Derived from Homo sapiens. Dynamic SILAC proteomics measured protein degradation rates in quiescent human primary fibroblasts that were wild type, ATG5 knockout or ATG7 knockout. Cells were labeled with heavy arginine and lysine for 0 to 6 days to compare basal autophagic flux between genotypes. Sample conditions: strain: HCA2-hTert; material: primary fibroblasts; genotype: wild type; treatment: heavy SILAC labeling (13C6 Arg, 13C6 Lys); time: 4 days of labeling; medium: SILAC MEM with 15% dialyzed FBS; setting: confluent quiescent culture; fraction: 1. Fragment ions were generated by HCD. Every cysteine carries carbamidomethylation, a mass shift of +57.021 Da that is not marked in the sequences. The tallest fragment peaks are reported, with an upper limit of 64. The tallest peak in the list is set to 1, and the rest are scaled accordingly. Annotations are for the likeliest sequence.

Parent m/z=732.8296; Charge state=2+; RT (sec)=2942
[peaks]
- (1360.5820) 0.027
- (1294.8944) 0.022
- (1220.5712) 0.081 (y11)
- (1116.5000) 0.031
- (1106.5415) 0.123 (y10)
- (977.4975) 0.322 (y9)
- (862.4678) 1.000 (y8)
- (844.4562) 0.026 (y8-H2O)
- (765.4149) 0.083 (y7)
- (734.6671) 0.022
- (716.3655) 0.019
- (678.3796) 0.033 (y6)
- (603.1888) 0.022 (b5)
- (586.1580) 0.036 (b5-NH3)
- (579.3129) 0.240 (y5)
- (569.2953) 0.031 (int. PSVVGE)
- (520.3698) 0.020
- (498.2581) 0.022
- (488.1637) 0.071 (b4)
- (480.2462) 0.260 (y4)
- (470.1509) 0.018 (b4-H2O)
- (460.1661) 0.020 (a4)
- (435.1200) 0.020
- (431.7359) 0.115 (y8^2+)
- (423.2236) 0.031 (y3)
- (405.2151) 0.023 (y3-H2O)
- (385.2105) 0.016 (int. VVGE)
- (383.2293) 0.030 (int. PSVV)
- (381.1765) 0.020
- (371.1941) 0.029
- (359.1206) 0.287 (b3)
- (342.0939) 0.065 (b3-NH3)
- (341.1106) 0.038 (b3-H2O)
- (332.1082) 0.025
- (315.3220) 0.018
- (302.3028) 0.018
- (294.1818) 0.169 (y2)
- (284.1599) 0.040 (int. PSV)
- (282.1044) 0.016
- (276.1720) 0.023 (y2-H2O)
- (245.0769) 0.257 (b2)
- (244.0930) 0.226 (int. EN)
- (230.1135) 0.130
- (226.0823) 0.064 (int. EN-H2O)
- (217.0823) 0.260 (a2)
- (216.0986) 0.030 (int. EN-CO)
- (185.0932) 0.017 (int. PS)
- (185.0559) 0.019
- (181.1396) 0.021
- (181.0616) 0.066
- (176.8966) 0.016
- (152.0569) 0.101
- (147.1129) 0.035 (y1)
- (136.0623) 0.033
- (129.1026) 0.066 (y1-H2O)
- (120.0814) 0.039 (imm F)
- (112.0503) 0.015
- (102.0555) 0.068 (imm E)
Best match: DENEDPSVVGEFK 99%
PTMs: none
Formula: C62H93N15O26
Calculated monoisotopic mass: 1463.6416 Da
Mass error: +2.1 ppm
Protein match: Myoferlin (MYOF, Q9NZM1)
Protein's organism: Homo sapiens
Neutral mass: 1463.645 Da
Residues whose order the peaks leave open: D1-E2